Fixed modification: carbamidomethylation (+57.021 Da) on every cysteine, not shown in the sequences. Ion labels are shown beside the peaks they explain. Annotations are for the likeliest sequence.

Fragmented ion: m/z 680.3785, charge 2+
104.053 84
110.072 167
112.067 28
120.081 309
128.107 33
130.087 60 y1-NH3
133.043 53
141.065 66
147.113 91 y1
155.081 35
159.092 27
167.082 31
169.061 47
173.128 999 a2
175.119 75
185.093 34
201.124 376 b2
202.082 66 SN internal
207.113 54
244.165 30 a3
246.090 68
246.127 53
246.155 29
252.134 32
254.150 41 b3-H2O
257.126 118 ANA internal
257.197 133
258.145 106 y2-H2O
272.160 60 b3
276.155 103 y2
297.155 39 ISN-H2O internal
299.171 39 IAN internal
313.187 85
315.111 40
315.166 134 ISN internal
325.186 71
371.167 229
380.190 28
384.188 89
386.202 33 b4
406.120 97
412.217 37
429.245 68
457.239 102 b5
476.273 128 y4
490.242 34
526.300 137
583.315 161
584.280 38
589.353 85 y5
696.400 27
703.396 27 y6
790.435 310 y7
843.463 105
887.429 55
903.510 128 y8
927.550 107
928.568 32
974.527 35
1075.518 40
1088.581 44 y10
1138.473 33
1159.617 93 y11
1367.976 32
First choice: SIANAISNISIEK (very strong, 99%)
Modified residues: none
Formula: C58H102N16O21
Calculated monoisotopic mass: 1358.7405 Da
Matched intensity: 52%
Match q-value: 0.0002
Protein match: Aldehyde oxidase and xanthine dehydrogenase (TPE_1114, S5ZTZ1)
Position in protein: 598-610
Measured neutral mass: 1358.742 Da
Likely interfering peptide: MNCIFLGPPGAGK (2+, m/z 681.34): 246.090 is b2, 406.120 is b3, 429.245 is y5, 526.300 is y6, 583.315 is y7, 696.400 is y8

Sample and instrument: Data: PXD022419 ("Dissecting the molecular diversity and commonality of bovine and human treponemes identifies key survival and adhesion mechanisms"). The protein sample was treated with trypsin for digestion. The spectra were recorded on Q Exactive.